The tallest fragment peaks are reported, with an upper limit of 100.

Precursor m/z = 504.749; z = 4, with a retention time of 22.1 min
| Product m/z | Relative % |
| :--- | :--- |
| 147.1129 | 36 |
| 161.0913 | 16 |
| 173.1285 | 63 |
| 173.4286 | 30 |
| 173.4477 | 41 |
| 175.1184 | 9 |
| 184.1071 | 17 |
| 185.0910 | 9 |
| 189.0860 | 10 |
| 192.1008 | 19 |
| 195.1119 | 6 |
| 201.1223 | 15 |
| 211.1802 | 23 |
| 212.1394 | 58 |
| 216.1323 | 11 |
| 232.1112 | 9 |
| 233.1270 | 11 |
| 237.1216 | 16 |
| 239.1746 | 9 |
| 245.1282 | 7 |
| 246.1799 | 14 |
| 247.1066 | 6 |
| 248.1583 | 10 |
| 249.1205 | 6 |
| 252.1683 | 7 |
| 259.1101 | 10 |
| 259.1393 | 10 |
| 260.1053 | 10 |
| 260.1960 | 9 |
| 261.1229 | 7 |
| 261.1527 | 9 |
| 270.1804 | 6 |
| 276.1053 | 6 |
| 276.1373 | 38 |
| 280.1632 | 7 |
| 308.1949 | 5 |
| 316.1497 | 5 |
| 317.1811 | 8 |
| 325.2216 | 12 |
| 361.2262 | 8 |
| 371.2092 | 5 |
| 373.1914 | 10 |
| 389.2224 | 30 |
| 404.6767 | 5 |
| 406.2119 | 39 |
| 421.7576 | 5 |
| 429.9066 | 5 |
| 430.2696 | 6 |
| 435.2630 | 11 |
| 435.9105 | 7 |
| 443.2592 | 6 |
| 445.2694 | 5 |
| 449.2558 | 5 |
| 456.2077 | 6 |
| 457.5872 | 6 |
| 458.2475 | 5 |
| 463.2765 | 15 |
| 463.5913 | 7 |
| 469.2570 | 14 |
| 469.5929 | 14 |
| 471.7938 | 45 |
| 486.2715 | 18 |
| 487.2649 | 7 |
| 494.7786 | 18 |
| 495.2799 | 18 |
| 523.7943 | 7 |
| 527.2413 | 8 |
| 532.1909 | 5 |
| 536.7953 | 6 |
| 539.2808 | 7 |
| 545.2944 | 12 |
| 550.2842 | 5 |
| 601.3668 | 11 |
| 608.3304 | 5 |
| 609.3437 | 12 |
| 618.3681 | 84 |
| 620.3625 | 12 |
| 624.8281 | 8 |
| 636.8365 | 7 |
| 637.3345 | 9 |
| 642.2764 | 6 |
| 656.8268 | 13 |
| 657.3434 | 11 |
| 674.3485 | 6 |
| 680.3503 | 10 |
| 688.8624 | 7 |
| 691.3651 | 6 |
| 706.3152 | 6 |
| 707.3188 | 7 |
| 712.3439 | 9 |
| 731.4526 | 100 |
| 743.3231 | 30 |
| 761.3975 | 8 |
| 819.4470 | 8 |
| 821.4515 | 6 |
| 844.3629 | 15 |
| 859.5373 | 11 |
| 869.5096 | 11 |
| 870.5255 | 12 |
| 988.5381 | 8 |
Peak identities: {"y(1)": 147.1129, "y(6)": 691.3651, "y(7)": 819.4470, "y(11)++": 656.8268, "b(2)": 201.1223, "b(3)": 316.1497, "y(4)-H2O": 443.2592, "y(6)-NH3": 674.3485, "y(9)-NH3++": 539.2808, "y(11)-CH4SO++": 624.8281, "y(12)-NH3++": 712.3439, "a(2)": 173.1285}
Peptide: SLDPYQAM(ox)QFKTEEGKK [0.90]
Modified residues: oxidation on M8
Chemical formula: C88H138N22O30S
Calculated monoisotopic mass: 2014.9670 Da
Bond coverage: 6 of 16
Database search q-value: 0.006
Protein match: Peptidyl-prolyl isomerase (CD630_13570, Q18BM5)
Observed mass: 2014.967 Da

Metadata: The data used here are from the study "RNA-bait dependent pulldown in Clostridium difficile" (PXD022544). organism=Clostridioides difficile 630. RNA-binding proteins of Clostridium difficile strain 630 were captured from cell lysate with biotinylated bait RNAs on streptavidin beads and identified by mass spectrometry. Bait RNAs coupled to adaptor-biotin streptavidin Dynabeads M-270; lysate applied, washed, eluted with LDS sample buffer; LC-MS/MS on Orbitrap Fusion. Sample details: strain: 630; material: cell lysate; extract: RNA-bait pull-down eluate (streptavidin beads). Digestion was done with trypsin. How were the spectra acquired? On Orbitrap Fusion, using HCD.